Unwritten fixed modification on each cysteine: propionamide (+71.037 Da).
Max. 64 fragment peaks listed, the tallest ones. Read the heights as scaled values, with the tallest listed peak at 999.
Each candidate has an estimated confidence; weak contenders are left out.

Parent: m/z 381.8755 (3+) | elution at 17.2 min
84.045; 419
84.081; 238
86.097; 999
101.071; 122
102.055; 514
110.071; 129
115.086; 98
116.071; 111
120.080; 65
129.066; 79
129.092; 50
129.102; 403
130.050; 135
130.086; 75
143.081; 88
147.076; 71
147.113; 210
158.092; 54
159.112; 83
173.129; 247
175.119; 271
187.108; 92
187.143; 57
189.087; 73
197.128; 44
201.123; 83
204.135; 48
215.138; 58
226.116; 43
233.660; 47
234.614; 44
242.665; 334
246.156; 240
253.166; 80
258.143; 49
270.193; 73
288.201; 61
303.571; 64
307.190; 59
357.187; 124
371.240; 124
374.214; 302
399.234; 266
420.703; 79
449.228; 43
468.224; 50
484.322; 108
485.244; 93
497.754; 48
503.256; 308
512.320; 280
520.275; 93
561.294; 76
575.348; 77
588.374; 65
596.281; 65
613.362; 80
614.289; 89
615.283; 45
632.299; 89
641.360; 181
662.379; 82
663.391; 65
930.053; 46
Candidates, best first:
  LRELEEQAR [99%]
PTMs: none
Mass error: +0.2 ppm
Share of listed intensity explained: 54%
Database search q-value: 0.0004
Protein: KN motif and ankyrin repeat domains 3 (KANK3, E1BNU3)
Location: 196-204
Organism: Bos taurus
Neutral mass: 1142.605 Da
Peak identities: Imm-E-H2O 84.045; Imm-L/I 86.097; Imm-Q 101.071; Imm-E 102.055; y1-NH3 158.092; y1 175.119; y2 246.156; b2-NH3 253.166; b2 270.193; y3-NH3 357.187; a3 371.240; y3 374.214; b3 399.234; a4 484.322; y4-H2O 485.244; y4 503.256; b4 512.320; a5 613.362; y5-H2O 614.289; y5 632.299; b5 641.360

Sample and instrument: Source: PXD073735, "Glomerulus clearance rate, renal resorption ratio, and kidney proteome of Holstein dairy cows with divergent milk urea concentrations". Taxonomy: Bos taurus. Conditions of this sample: strain: German Holstein; material: kidney cortex and medulla; medium: total mixed ration, 15% crude protein. The enzyme used for digestion was trypsin. The mass spectrometer used for acquisition was Q Exactive HF.